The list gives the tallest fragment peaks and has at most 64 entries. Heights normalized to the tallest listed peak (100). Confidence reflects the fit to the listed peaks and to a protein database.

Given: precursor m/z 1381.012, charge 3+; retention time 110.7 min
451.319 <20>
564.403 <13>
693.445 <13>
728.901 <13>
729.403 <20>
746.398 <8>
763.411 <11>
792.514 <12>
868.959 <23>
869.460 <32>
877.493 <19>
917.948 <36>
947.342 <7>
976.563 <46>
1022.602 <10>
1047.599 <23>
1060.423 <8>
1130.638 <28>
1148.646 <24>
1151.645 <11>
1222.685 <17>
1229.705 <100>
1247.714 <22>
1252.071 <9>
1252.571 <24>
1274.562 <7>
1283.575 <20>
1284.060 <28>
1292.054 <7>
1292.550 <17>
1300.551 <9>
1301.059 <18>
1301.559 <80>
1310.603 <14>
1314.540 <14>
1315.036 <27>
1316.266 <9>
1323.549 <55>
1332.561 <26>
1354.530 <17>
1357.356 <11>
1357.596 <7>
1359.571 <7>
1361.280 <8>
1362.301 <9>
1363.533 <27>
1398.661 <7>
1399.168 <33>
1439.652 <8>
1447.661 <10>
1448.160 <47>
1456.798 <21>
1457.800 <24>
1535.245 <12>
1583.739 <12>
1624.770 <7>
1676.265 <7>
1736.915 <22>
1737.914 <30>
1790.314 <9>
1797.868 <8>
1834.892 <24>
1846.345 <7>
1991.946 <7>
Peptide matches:
#1 (tmtpro)-SEVGSLVATVPENC(cam)STEEIPNS(ph)PHAETEVEIK(tmtpro) (very high, 99%)
Monoisotopic mass: 4140.0107 Da | Intensity explained: 49% | Bond coverage: 14 of 31 | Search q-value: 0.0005 | From protein: Trimethylguanosine synthase (Tgs1, Q923W1) | Protein positions: 581-612 | Residues the ladder does not order: S1-L6, P11-I19, P20-S22, P23-H24, T27-E28
Explained peaks: b10-H2O (1229.705), b7 (976.563), y13++ (917.948), y13-H3PO4++ isotope (869.460), y13-H3PO4 isotope (1737.914), b9-H2O (1130.638), y10 isotope (1457.800), b9 (1148.646), y13-H3PO4++ (868.959), b8 (1047.599), b10 (1247.714), y13-H3PO4 (1736.915), y10 (1456.798), y10++ isotope (729.403), y1 (451.319), b6 (877.493), y8 (1222.685), y10++ (728.901), y2 (564.403), y3 (693.445), y4 (792.514), y11-H3PO4++ (763.411), y7 (1151.645), y22++ (1447.661), y6 (1022.602), b5-H2O (746.398), y22-H3PO4++ (1398.661)

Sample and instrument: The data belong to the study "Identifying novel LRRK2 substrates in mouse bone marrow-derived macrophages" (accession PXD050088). The sample analysed here came from Mus musculus. Cells lysed in urea buffer, reduced, alkylated, digested with LysC and trypsin, TMTpro 16-plex labelled and pooled. Phosphopeptides enriched by sequential metal oxide affinity chromatography (SMOAC), basic reversed-phase fractionated, analysed on an Orbitrap Eclipse with HCD MS2 or SPS MS3. Conditions of this sample: material: bone marrow-derived macrophages. For digestion, trypsin was used. Spectra were acquired by CID fragmentation; the instrument was Orbitrap Eclipse.